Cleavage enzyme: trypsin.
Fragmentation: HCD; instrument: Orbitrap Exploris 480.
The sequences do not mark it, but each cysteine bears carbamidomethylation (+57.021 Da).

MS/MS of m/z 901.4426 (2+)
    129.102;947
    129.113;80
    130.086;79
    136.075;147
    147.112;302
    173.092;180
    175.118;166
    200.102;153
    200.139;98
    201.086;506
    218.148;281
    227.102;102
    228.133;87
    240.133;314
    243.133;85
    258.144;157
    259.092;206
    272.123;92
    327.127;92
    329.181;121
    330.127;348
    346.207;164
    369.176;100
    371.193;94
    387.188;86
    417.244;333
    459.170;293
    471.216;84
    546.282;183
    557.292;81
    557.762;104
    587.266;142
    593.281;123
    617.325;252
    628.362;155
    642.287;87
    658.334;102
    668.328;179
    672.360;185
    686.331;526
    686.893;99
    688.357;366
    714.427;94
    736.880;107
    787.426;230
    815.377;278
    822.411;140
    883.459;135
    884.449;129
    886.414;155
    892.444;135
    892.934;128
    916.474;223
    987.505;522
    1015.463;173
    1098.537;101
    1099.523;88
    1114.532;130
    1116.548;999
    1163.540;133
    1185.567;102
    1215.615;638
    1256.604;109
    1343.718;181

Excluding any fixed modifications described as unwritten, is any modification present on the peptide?
No reportable modification.

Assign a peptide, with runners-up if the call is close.
  AEEEKVEAEVAAEAQAK: 0.99

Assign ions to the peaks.
129.102,y1-H2O
130.086,y1-NH3
147.112,y1
173.092,a2
200.102,internal AQ
200.139,y2-H2O
201.086,b2
218.148,y2
240.133,internal EK-H2O
258.144,internal EK
259.092,internal EE
272.123,internal AAE
329.181,y3-NH3
330.127,b3
346.207,y3
369.176,internal EEK-H2O
371.193,internal AEVA
387.188,internal EEK
417.244,y4
459.170,b4
546.282,y5
557.762,b10(2+)
587.266,b5
593.281,b11(2+)
617.325,y6
658.334,a6
668.328,b6-H2O
672.360,y13(2+)
686.331,b6
688.357,y7
736.880,y14(2+)
787.426,y8
815.377,b7
886.414,b8
892.444,prec-H2O(2+)
892.934,prec-NH3(2+)
916.474,y9
987.505,y10
1015.463,b9
1098.537,y11-H2O
1099.523,y11-NH3
1114.532,b10
1116.548,y11
1185.567,b11
1215.615,y12
1256.604,b12
1343.718,y13

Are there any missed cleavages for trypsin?
Yes; the enzyme missed 1, after K5.

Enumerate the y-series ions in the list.
y1, y2, y3, y4, y5, y6, y7, y8, y9, y10, y11, y12, y13 and y14.

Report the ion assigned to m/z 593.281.
m/z 593.281, ion b11(2+), the first 11 residues (AEEEKVEAEVA), charge 2+.

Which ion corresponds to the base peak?
m/z 1116.548 is y11: the last 11 residues (EAEVAAEAQAK), charge 1+.